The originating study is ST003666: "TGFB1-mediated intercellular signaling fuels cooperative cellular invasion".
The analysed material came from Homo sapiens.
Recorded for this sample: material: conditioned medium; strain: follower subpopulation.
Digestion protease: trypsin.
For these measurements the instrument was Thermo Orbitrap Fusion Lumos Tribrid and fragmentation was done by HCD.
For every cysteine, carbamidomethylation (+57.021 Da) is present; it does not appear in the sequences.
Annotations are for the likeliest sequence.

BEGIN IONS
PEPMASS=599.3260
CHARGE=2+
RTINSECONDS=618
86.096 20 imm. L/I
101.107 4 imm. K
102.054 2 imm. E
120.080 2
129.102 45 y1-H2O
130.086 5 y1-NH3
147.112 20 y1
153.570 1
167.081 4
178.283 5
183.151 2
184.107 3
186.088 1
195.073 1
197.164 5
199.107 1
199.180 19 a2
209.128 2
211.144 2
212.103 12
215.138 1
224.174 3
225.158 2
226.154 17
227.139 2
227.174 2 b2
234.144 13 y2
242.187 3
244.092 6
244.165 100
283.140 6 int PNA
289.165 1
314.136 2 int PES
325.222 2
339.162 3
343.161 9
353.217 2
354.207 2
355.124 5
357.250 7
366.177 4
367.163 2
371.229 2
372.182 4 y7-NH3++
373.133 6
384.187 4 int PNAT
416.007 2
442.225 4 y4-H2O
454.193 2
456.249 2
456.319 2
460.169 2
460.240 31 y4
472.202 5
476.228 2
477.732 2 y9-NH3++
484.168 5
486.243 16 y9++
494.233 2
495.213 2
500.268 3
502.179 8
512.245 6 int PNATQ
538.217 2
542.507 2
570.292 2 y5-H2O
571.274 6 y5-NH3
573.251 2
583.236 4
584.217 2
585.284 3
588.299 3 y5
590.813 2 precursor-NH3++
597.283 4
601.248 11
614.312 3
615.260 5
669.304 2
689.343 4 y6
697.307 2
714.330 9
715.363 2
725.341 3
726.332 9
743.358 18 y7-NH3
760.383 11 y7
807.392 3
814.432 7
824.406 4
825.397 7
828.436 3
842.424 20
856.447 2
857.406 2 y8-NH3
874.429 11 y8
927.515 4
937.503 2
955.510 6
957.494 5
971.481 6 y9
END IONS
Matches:
#1 LIPNATQPESK 0.99
PTMs: none | Elemental formula: C52H88N14O18 | Calculated mass: 1196.6401 Da | Intensity explained: 41% | Bond coverage: 8 of 10 | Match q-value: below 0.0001 | Protein match: 14-3-3 protein beta/alpha (YWHAB, P31946) | Organism: Homo sapiens | Specificity: one end was not made by the enzyme | Residues the ladder does not order: P8-E9